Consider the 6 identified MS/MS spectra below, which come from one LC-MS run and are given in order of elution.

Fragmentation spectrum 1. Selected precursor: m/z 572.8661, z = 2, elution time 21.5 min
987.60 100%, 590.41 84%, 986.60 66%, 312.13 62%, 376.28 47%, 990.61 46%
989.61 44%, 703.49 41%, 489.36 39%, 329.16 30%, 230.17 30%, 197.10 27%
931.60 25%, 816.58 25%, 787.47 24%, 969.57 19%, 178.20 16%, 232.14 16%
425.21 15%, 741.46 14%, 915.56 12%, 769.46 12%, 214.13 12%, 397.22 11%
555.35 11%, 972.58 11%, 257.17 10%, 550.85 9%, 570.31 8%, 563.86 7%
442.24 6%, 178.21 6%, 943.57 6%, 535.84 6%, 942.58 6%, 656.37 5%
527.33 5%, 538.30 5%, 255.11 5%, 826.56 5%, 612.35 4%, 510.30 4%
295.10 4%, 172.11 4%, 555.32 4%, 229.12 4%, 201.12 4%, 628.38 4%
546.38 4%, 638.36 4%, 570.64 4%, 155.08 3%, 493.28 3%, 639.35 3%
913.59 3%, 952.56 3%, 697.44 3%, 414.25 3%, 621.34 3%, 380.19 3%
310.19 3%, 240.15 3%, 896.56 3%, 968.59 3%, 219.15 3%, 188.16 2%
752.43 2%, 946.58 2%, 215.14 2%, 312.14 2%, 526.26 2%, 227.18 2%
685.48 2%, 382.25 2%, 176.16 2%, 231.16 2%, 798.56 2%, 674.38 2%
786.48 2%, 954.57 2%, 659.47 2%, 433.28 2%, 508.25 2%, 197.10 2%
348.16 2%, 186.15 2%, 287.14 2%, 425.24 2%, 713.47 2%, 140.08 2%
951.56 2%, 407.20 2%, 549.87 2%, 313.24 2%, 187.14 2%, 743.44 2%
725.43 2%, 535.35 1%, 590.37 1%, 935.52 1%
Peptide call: GRDLLTLK[TMT6plex]
Match confidence: near certain, 99%
Modifications: a TMT 6/10/11-plex tag on K8
Mass error: -0.2 ppm
Organism: Mus musculus
Stretches of unproven order: G1-R2
Ions assigned: y3 = 590.41 | b3-NH3 = 312.13 | y1 = 376.28 | y4 = 703.49 | y2 = 489.36 | b3 = 329.16 | intact tag = 230.17 | b2-NH3 = 197.10 | y6 = 931.60 | y5 = 816.58 | b4-NH3 = 425.21 | a7 = 741.46 | b7 = 769.46 | b2 = 214.13 | parent-H2O 2+ = 563.86 | b4 = 442.24 | y7-NH3 2+ = 535.84 | b6 = 656.37 | a5 = 527.33 | b5-NH3 = 538.30 | b5 = 555.32 | internal-DL = 229.12 | internal-DL-CO = 201.12 | a6 = 628.38 | b6-H2O = 638.36 | b6-NH3 = 639.35 | y6-H2O = 913.59 | a4 = 414.25 | b7-NH3 = 752.43 | internal-LT = 215.14 | internal-LL = 227.18 | y4-H2O = 685.48 | y5-H2O = 798.56 | internal-LT-CO = 187.14 | y7-H2O 2+ = 535.35

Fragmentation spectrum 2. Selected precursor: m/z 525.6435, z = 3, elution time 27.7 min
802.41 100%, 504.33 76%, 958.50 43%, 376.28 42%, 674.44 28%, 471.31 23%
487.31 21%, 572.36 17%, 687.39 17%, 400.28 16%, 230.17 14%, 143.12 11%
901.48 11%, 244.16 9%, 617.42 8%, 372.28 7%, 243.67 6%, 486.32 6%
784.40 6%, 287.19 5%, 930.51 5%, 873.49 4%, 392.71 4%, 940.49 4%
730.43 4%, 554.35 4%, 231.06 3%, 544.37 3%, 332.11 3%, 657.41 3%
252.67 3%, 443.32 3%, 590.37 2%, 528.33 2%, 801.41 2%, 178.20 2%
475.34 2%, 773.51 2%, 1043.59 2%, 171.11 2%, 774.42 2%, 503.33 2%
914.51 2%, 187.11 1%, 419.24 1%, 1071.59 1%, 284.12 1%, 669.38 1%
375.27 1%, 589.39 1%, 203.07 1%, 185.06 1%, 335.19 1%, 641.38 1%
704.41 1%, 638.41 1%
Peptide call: [TMT6plex]-GIATN[Deamidated]DVGIQK[TMT6plex]
Match confidence: near certain, 99%
Modifications: a TMT 6/10/11-plex tag on the N-terminus, deamidation on N5 and a TMT 6/10/11-plex tag on K11
Mass error: +0.4 ppm
Organism: Mus musculus
Stretches of unproven order: none
Ions assigned: b6 = 802.41 | y2 = 504.33 | b8 = 958.50 | y1 = 376.28 | y4 = 674.44 | b3 = 471.31 | y2-NH3 = 487.31 | b4 = 572.36 | b5 = 687.39 | b2 = 400.28 | intact tag = 230.17 | internal-GI-CO = 143.12 | b7 = 901.48 | y2-NH3 2+ = 244.16 | y3 = 617.42 | a2 = 372.28 | y2-H2O = 486.32 | b6-H2O = 784.40 | b1 = 287.19 | a8 = 930.51 | a7 = 873.49 | b8-H2O = 940.49 | b4-H2O = 554.35 | internal-N[Deamidated]D = 231.06 | a4 = 544.37 | internal-TN[Deamidated]D = 332.11 | y4-NH3 = 657.41 | y2 2+ = 252.67 | a3 = 443.32 | y5 = 773.51 | a9 = 1043.59 | internal-GI = 171.11 | a6 = 774.42 | b9 = 1071.59 | b5-H2O = 669.38 | internal-N[Deamidated]D-CO = 203.07

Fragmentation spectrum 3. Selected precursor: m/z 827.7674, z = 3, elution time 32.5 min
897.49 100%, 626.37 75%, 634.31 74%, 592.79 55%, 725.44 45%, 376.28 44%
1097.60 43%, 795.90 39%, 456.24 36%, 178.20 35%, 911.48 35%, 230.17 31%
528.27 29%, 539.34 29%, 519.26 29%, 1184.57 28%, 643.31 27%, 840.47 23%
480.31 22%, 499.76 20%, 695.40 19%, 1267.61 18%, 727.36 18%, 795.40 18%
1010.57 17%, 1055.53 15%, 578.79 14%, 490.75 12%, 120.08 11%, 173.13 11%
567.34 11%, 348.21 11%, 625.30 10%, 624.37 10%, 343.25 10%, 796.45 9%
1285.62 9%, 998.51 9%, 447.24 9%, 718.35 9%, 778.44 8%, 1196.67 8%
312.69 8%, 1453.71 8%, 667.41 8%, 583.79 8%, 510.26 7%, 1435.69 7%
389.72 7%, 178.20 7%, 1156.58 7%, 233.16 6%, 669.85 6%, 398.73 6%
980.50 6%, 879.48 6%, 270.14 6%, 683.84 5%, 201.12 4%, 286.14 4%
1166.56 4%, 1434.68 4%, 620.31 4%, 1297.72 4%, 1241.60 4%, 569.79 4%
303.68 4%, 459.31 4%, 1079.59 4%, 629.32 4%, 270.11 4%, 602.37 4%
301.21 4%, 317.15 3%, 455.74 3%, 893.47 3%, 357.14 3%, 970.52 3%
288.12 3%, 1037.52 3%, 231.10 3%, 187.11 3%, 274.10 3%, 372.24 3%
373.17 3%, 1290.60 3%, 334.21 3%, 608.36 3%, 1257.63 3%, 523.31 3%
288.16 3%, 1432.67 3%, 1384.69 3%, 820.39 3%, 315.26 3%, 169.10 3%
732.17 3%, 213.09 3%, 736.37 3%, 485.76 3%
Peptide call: [TMT6plex]-LHSGATDSGETVSIGDVSYK[TMT6plex]
Match confidence: near certain, 99%
Modifications: a TMT 6/10/11-plex tag on the N-terminus and a TMT 6/10/11-plex tag on K20
Mass error: +0.1 ppm
Organism: Mus musculus
Cleavage: one end was not made by the enzyme
Stretches of unproven order: none
Ions assigned: y6 = 897.49 | y3 = 626.37 | b11-H2O 2+ = 634.31 | b10 2+ = 592.79 | y4 = 725.44 | y1 = 376.28 | y8 = 1097.60 | b7 2+ = 456.24 | b7 = 911.48 | intact tag = 230.17 | b9 2+ = 528.27 | y2 = 539.34 | b9-H2O 2+ = 519.26 | b10 = 1184.57 | b11 2+ = 643.31 | y5 = 840.47 | b2 = 480.31 | b8 2+ = 499.76 | b5 = 695.40 | b11-H2O = 1267.61 | b13-H2O 2+ = 727.36 | y7 = 1010.57 | b9 = 1055.53 | b8-H2O 2+ = 490.75 | internal-TV-CO = 173.13 | b3 = 567.34 | b5 2+ = 348.21 | b4 = 624.37 | b1 = 343.25 | b6 = 796.45 | b11 = 1285.62 | b8 = 998.51 | b7-H2O 2+ = 447.24 | b6-H2O = 778.44 | y9 = 1196.67 | b4 2+ = 312.69 | b13-H2O = 1453.71 | a5 = 667.41 | b10-H2O 2+ = 583.79 | b6-H2O 2+ = 389.72 | a10 = 1156.58 | b6 2+ = 398.73 | b8-H2O = 980.50 | y6-H2O = 879.48 | internal-TVS-H2O = 270.14 | b12-H2O 2+ = 683.84 | internal-TV = 201.12 | internal-IGD = 286.14 | b10-H2O = 1166.56 | y10 = 1297.72 | b4-H2O 2+ = 303.68 | y8-H2O = 1079.59 | internal-ATD-H2O = 270.11 | internal-SGAT = 317.15 | b7-H2O = 893.47 | a8 = 970.52 | internal-ATD = 288.12 | b9-H2O = 1037.52 | internal-ET = 231.10 | internal-VS = 187.11 | internal-SGE = 274.10 | internal-SIGD = 373.17 | y3-H2O = 608.36 | a11 = 1257.63 | internal-TVS = 288.16 | b12 = 1384.69 | a1 = 315.26 | internal-VS-H2O = 169.10 | internal-ET-H2O = 213.09 | b13 2+ = 736.37

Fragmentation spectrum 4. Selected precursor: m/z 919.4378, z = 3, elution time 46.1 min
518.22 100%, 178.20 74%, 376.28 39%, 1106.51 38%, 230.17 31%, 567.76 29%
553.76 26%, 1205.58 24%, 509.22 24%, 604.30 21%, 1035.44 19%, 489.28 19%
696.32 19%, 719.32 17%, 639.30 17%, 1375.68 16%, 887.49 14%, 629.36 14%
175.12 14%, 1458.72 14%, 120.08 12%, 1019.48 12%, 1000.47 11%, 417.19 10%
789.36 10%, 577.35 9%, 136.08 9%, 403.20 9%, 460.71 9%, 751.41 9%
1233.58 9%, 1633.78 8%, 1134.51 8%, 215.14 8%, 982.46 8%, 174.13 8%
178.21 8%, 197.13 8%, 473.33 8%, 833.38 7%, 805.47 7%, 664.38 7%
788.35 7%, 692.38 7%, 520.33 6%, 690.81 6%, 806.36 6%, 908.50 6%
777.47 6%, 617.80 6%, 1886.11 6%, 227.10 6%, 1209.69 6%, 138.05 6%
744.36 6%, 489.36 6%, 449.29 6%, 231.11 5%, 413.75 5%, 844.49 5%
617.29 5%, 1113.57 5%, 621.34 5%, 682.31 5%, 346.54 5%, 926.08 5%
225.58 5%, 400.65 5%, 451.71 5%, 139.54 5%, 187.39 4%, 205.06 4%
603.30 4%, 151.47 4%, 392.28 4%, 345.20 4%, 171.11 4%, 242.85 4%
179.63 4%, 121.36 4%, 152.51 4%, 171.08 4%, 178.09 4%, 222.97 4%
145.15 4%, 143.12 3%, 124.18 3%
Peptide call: [TMT6plex]-YM[Oxidation]N[Deamidated]GHSDVVMGLVSVNSDDLNSR via the M+1 peak
Match confidence: very likely, 85%
Next best: none of these - long shot, 15%
Modifications: a TMT 6/10/11-plex tag on the N-terminus, oxidation on M2 and deamidation on N3
Organism: Mus musculus
Stretches of unproven order: Y1-M10, G11-L12, S17-D18, L20-S22
Ions assigned: y10 = 1106.51 | intact tag = 230.17 | y10 2+ = 553.76 | y11 = 1205.58 | y5 = 604.30 | y4 = 489.28 | y13 = 1375.68 | y1 = 175.12 | y9 = 1019.48 | y7-H2O isotope = 789.36 | Imm-Y = 136.08 | y8 2+ = 460.71 | y7-H2O = 788.35 | b10 2+ = 690.81 | y7 = 806.36 | y8-H2O 2+ = 451.71 | y11 2+ = 603.30

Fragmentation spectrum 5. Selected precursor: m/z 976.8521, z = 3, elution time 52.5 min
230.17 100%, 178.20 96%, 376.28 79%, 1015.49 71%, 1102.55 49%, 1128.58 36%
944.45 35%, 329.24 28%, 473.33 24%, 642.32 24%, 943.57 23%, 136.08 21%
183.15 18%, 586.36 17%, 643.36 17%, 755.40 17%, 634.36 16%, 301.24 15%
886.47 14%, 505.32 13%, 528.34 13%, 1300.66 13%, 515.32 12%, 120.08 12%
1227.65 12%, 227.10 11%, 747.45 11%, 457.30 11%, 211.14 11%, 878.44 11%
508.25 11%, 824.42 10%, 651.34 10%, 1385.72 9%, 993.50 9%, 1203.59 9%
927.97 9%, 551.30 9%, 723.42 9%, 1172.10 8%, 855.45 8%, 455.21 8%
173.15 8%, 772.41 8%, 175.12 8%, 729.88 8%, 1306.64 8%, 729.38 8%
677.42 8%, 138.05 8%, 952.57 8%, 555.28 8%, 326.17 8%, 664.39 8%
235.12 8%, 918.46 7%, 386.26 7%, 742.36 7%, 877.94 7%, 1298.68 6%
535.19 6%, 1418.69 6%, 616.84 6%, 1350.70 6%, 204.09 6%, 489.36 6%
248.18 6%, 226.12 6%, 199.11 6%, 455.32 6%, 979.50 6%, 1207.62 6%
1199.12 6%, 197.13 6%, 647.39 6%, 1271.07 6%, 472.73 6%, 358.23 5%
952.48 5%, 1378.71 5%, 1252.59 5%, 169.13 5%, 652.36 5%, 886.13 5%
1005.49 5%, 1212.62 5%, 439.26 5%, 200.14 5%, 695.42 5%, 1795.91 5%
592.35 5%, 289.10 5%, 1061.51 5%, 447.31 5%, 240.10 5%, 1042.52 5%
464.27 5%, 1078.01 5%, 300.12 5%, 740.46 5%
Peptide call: [TMT6plex]-VWAHYEERPVEEVMPVLEEK[TMT6plex] via the M+1 peak
Match confidence: near certain, 99%
Modifications: a TMT 6/10/11-plex tag on the N-terminus and a TMT 6/10/11-plex tag on K20
Organism: Mus musculus
Stretches of unproven order: Y5-R8, P9-E12, V13-M14, P15-V16
Ions assigned: intact tag = 230.17 | y1 = 376.28 | b1 = 329.24 | b8-NH3 2+ = 642.32 | y6 = 943.57 | Imm-Y = 136.08 | b3 = 586.36 | y3 = 634.36 | a1 = 301.24 | y2 = 505.32 | b8 = 1300.66 | b2 = 515.32 | y4 = 747.45 | b12 2+ isotope = 878.44 | b18-NH3 2+ = 1203.59 | b4 = 723.42 | internal-PVEE = 455.21 | internal-PVE = 326.17 | b13-H2O 2+ = 918.46 | b12 2+ = 877.94 | internal-PVLE = 439.26 | a4 = 695.42

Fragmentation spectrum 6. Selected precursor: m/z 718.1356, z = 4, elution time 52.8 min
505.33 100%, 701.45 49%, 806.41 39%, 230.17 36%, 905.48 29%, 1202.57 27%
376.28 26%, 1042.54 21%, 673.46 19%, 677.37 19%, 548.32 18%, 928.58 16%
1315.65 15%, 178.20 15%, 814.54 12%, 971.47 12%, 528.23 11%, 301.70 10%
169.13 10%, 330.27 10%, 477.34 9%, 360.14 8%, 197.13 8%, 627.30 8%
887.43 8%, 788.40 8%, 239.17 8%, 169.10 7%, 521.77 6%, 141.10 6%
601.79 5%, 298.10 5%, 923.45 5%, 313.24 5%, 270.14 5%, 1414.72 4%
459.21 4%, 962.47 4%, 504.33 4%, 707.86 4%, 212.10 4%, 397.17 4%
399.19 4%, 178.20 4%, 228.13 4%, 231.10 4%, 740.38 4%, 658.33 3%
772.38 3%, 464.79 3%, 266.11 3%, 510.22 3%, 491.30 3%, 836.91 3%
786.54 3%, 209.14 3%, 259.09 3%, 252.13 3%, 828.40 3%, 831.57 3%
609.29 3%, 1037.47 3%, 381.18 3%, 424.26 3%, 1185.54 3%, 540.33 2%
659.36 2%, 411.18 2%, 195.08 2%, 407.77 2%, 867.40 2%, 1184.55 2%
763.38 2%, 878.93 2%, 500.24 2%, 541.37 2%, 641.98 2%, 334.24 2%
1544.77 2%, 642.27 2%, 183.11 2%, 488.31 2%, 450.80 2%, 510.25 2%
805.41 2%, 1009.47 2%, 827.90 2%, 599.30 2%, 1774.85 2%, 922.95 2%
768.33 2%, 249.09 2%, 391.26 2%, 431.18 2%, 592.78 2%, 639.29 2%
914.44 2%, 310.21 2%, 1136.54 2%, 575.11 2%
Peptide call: K[TMT6plex]FPVLNPATEEVIC[Carbamidomethyl]HVEEGDK[TMT6plex]
Match confidence: near certain, 98%
Modifications: a TMT 6/10/11-plex tag on K1, carbamidomethylation on C14 and a TMT 6/10/11-plex tag on K21
Mass error: +1.2 ppm
Stretches of unproven order: K1-F2
Ions assigned: b2 = 505.33 | b4 = 701.45 | y5 = 806.41 | intact tag = 230.17 | y6 = 905.48 | y8 = 1202.57 | y1 = 376.28 | y7 = 1042.54 | a4 = 673.46 | y4 = 677.37 | y3 = 548.32 | b6 = 928.58 | y9 = 1315.65 | b5 = 814.54 | y15 2+ = 971.47 | internal-PATEE = 528.23 | b3 2+ = 301.70 | internal-PV-CO = 169.13 | a1 = 330.27 | a2 = 477.34 | internal-TEE = 360.14 | internal-PV = 197.13 | internal-PATEEV = 627.30 | y13 2+ = 887.43 | y5-H2O = 788.40 | internal-PA = 169.10 | y7 2+ = 521.77 | internal-PA-CO = 141.10 | y8 2+ = 601.79 | internal-C[Carbamidomethyl]H = 298.10 | internal-PAT = 270.14 | y10 = 1414.72 | internal-TEEV = 459.21 | y15-H2O 2+ = 962.47 | y10 2+ = 707.86 | internal-NP = 212.10 | internal-C[Carbamidomethyl]HV = 397.17 | internal-PATE = 399.19 | internal-LN = 228.13 | internal-TE = 231.10 | y9 2+ = 658.33 | y11 2+ = 772.38 | b6 2+ = 464.79 | y2 = 491.30 | y12 2+ = 836.91 | a5 = 786.54 | internal-EE = 259.09 | internal-PAT-H2O = 252.13 | y12-H2O 2+ isotope = 828.40 | internal-PVLN = 424.26 | y8-NH3 = 1185.54 | b8-NH3 2+ = 540.33 | y4-H2O = 659.36 | internal-IC[Carbamidomethyl]H = 411.18 | b5 2+ = 407.77 | y8-H2O = 1184.55 | y11-H2O 2+ = 763.38 | b2-NH3 = 488.31 | internal-VIC[Carbamidomethyl]H = 510.25 | y12-H2O 2+ = 827.90 | y14 2+ = 922.95 | internal-ATEE = 431.18 | y8-H2O 2+ = 592.78 | internal-PVL = 310.21

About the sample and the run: Organism(s): Mus musculus. Study of how liver-specific loss of the biotin ligase Hlcs, which removes all biotin-dependent carboxylation, changes the liver proteome. Livers of 24 h fasted Hlcs floxed mice injected with eGFP (control) or iCre virus were pooled in one TMT 10-plex set and fractionated into 24 fractions. Sample details: run type: fraction series; material: liver; genotype: Hlcs floxed; time: 24 h fasted; tmt mix: eGFP-injected control and iCre-injected Hlcs liver knockout; fraction: 1. The enzyme used for digestion was trypsin. Setup: Orbitrap Fusion Lumos, HCD.